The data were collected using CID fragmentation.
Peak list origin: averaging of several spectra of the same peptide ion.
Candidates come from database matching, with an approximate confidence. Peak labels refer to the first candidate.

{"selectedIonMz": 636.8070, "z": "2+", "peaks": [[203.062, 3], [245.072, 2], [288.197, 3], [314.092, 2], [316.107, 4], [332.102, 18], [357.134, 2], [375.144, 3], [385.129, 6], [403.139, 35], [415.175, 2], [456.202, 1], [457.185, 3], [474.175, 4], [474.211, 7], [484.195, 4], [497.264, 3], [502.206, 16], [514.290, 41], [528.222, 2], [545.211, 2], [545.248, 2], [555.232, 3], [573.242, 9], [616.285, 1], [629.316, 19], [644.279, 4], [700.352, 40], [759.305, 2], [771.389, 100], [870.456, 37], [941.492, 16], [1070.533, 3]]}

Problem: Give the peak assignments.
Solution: 771.389 (y7), 514.290 (y4), 700.352 (y6), 870.456 (y8), 403.139 (b4), 629.316 (y5), 332.102 (b3), 941.492 (y9), 502.206 (b5), 573.242 (b6), 474.211 (a5), 385.129 (b4-H2O), 316.107 (int. DEA), 484.195 (b5-H2O), 644.279 (b7), 203.062 (b2), 1070.533 (y10), 555.232 (b6-H2O), 375.144 (a4), 288.197 (y2), 497.264 (y4-NH3), 545.248 (a6), 314.092 (b3-H2O), 759.305 (b8), 415.175 (int. DEAV), 245.072 (int. DE), 616.285 (a7)

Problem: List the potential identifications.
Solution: SDEAVAADPELR (confidence 99%)

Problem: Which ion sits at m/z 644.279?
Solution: The ion b7 gives the peak at m/z 644.279; it corresponds to the first 7 residues (SDEAVAA), charge 1+.

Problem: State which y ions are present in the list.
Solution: y2, y4, y5, y6, y7, y8, y9 and y10.

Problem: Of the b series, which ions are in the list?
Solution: b2, b3, b4, b5, b6, b7 and b8.